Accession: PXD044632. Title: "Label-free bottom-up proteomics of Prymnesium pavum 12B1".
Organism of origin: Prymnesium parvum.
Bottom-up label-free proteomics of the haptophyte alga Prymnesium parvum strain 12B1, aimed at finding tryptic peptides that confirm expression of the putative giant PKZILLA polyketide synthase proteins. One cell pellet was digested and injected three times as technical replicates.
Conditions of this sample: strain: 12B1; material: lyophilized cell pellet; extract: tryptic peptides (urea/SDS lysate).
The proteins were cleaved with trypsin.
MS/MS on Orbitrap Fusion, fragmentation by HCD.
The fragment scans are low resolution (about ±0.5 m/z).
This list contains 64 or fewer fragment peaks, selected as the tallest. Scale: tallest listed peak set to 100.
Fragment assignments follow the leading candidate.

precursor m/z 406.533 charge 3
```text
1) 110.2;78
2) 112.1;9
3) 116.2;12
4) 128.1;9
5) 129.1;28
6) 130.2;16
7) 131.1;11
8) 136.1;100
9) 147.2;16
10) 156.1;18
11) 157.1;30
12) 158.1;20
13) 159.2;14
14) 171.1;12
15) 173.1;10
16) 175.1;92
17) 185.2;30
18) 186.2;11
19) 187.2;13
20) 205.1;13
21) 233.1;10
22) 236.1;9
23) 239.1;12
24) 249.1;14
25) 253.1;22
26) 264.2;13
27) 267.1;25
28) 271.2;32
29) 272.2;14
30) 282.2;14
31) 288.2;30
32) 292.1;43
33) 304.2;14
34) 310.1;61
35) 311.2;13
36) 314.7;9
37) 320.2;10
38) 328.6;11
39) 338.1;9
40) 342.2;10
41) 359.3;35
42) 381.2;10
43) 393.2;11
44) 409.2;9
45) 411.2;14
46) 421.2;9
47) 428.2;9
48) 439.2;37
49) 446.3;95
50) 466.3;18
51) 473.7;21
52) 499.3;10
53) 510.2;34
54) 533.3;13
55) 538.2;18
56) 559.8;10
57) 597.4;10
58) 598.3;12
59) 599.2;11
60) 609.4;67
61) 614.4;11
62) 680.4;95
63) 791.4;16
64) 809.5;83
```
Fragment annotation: immonium Y (136.1); y4 (446.3); y6 (680.4); y1 (175.1); y7 (809.5); immonium H (110.2); y5 (609.4); y3 (359.3); y2-NH3 (271.2); b2 (157.1); y2 (288.2); a2 (129.1); y8 2+ (473.7); b5 (538.2); b4 2+ (205.1); y10 2+ (559.8); a4 (381.2); y3-NH3 (342.2); b4 (409.2); y4-H2O (428.2)
Likeliest peptide: VGDHEAYSALR
Confidence: 99%
Elemental formula: C52H80N16O18
Calculated monoisotopic mass: 1216.5836 Da
Intensity explained: 55%
Protein: Uncharacterized protein (AB1Y20_009044, A0AB34JZM0)
Position in protein: 478-488
Protein's organism: Prymnesium parvum
Measured neutral mass: 1216.577 Da
Residues the ladder does not order: none